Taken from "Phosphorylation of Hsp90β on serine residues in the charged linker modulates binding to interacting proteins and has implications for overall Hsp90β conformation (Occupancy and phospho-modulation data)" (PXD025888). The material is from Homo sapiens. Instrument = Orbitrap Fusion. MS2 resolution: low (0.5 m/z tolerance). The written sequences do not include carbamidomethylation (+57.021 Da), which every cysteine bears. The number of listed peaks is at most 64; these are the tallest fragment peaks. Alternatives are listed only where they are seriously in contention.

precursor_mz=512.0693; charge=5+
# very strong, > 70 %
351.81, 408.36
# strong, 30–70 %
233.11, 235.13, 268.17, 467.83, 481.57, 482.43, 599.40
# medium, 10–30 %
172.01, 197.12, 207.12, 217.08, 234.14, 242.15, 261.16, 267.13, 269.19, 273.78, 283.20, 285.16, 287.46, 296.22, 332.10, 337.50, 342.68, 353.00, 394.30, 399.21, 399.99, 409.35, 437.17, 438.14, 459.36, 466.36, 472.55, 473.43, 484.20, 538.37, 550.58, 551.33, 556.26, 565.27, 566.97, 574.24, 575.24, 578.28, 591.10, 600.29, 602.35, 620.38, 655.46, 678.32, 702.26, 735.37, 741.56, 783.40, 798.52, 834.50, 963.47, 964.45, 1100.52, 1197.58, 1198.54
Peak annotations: 268.17 y(2), 484.20 y(4), 620.38 y(5), 735.37 y(6), 834.50 y(7), 963.47 y(8), 1100.52 y(9), 1197.58 y(10), 599.40 y(10)^2, 741.56 y(13)^2, 235.13 b(2), 437.17 b(4), 574.24 b(5), 702.26 b(6), 351.81 b(6)^2, 408.36 b(7)^2, 481.57 b(8)^2, 538.37 b(9)^2, 566.97 b(10)^2, 602.35 y(5)-H2O, 217.08 b(2)-H2O, 332.10 b(3)-H2O, 207.12 a(2), 575.24 b(5) 13C, 964.45 y(8) 13C, 1198.54 y(10) 13C
Candidates: {"HPDSHQLFIGNLPHEVDK[+8.0142]SELK[+8.0142]": "99%"}
PTMs: a heavy SILAC label on K18 and a heavy SILAC label on K22 | Elemental formula: C101[13C]12H174N28[15N]4O35 | From protein: Ras GTPase-activating protein-binding protein 1 (G3BP1, Q13283) | Location: 336-357 | Taxon: Homo sapiens | Order not fixed by the main ion series: H1-P2, D3-S4, N11-L12, S19-E20, L21-K22